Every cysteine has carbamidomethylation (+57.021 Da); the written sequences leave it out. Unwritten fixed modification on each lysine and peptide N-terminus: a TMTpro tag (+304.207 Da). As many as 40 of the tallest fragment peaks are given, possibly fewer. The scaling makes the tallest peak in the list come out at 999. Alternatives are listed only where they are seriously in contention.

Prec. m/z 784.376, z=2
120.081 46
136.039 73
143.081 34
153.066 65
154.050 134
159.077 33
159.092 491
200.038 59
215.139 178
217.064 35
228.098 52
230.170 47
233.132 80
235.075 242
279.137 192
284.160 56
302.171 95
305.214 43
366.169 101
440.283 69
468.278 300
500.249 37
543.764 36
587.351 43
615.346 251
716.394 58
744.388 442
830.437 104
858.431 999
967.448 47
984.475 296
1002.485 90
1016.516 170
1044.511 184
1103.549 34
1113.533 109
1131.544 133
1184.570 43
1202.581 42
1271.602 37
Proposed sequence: YFENWSASM[Oxidation]I
Estimated confidence: confident
PTMs: oxidation on M9
Elemental formula: C66[13C]7H103N13[15N]2O21S
Matched intensity: 80%
Bonds covered: 8 of 9
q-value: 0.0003
Observed mass: 1566.737 Da
Order not shown by the fragments: M9-I10
Annotated peaks: b4 858.43, imm W 159.09, b3 744.39, b1 468.28, b2 615.35, int(SM[Oxidation]) 235.08, y2 279.14, b5 1044.51, y2-CH4SO 215.14, a5 1016.52, b6 1131.54, b6-H2O 1113.53, a4 830.44, y3 366.17, y3-CH4SO 302.17, a1 440.28, a3 716.39, imm F 120.08, a2 587.35, intact tag 305.21, b7-H2O 1184.57, b7 1202.58, b8-H2O 1271.60, int(SM[Oxidation]-H2O) 217.06, a6 1103.55, int(SA) 159.08

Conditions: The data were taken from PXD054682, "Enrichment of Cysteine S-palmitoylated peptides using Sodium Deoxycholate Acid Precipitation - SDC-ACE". Species in the dataset: Acyrthosiphon pisum and Mus musculus. Conditions of this sample: material: tissue membrane protein fraction (pooled TMT mix of six tissues); tmt channels: kidney, heart, brain, liver, brown adipose tissue, white adipose tissue (2 replicates each), tissue mixture; extract: SDC-ACE enriched de-palmitoylated peptides; method: TMTpro labelling, high pH RP fractionation, Orbitrap Exploris 480, HCD; fraction: high pH fraction 05. Peptides were produced with trypsin as the protease. Fragmentation was done with HCD.